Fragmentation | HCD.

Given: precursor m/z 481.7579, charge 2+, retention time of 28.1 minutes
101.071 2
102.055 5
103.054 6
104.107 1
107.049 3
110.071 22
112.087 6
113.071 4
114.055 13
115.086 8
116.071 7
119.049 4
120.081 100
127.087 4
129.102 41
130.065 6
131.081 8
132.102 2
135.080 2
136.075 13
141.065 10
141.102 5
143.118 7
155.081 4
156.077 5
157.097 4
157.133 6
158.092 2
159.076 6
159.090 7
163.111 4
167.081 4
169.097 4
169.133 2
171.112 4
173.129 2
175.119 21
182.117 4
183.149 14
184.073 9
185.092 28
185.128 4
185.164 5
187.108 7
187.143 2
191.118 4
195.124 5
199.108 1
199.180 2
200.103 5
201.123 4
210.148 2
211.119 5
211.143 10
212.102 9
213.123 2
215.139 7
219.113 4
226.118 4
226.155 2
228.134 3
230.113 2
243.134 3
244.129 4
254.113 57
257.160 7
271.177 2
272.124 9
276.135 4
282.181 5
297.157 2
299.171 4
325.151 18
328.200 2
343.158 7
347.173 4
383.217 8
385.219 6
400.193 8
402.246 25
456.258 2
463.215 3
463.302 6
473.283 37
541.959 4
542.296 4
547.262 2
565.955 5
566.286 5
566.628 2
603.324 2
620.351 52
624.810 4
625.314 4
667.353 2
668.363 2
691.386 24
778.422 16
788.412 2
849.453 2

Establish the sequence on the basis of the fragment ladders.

At charge 2+, a precursor m/z of 481.7579 gives a neutral mass of 961.501 Da.

The y ions, taken from the C-terminus, build up from water plus a proton (19.018):
y1 175.119: +156.101 = R
y(n) 402.246: +227.127 = perhaps A + R, or L/I + N, or Q + V (order unknown)
y(n) 473.283: +71.037 = A
y(n) 620.351: +147.068 = F
y(n) 691.386: +71.035 = A
y(n) 778.422: +87.036 = S
y(n) 849.453: +71.031 = A
Step from the last y ion to MH+: 113.06 = A with the terminal +42.01

From the N-terminus, the b series, with one proton (1.007) as its origin:
b1 114.055: +113.048 = A with the terminal +42.01
b2 185.092: +71.037 = A
b3 272.124: +87.032 = S
b4 343.158: +71.034 = A

From these steps alone: [+42.0106]-AASAFA<gap 227.127>R.

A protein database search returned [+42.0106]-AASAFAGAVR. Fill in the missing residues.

GAV accounts for the 227.127 gap (calc. 227.127).
The whole peptide comes to 961.498 Da, against 961.501 measured.

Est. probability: 0.99
Interpreted peaks:
R-NH3 immonium: 112.087
b1: 114.055
F immonium: 120.081
internal-AS-CO: 131.081
internal-AS-H2O: 141.065
internal-AV-CO: 143.118
a2: 157.097
y1-NH3: 158.092
internal-AS: 159.076
b2-H2O: 167.081
internal-AV: 171.112
y1: 175.119
b2: 185.092
internal-AF-CO: 191.118
internal-AGA: 200.103
internal-ASA-H2O: 212.102
internal-AF: 219.113
internal-GAV: 228.134
internal-ASA: 230.113
a3: 244.129
b3-H2O: 254.113
y2-NH3: 257.160
b3: 272.124
internal-FAG: 276.135
internal-AGAV: 299.171
b4-H2O: 325.151
y3-NH3: 328.200
b4: 343.158
internal-AFAG: 347.173
y4-NH3: 385.219
y4: 402.246
y5-NH3: 456.258
y5: 473.283
y6-NH3: 603.324
y6: 620.351
y7: 691.386
y8: 778.422
y9: 849.453